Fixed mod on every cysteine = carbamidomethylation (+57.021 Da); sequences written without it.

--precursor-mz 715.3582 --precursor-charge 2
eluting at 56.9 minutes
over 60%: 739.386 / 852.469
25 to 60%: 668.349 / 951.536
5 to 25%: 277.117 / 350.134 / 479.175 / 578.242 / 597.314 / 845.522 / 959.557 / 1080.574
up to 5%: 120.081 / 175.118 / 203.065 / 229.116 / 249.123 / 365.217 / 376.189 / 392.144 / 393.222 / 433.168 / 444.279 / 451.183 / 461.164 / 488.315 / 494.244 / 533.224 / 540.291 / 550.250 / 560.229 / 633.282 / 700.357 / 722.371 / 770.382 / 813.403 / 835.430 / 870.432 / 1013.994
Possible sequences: {"SDFEVLAAGFFAR": "99%"}
Modifications: none
Chemical formula: C67H96N16O19
Error: -1.3 ppm
Share of listed intensity explained: 87%
Backbone bonds with an ion: 10 of 12
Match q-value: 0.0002
Observed mass: 1428.702 Da
Peak annotations: F immonium = 120.081 | y1+ = 175.118 | b2+ = 203.065 | internal EV = 229.116 | internal FE-CO = 249.123 | internal FE = 277.117 | b3+ = 350.134 | internal DFE = 392.144 | y3+ = 393.222 | a4+ = 451.183 | b4-H2O+ = 461.164 | b4+ = 479.175 | y4+ = 540.291 | a5+ = 550.250 | b5-H2O+ = 560.229 | b5+ = 578.242 | y5+ = 597.314 | y6+ = 668.349 | y7+ = 739.386 | y8+ = 852.469 | y9+ = 951.536 | y10+ = 1080.574

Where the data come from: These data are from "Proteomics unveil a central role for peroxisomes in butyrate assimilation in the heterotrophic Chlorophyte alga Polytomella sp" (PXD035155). Species sampled: Polytomella sp. SAG 198.80. Proteolysis: trypsin. Mass spectrometer: Q Exactive HF.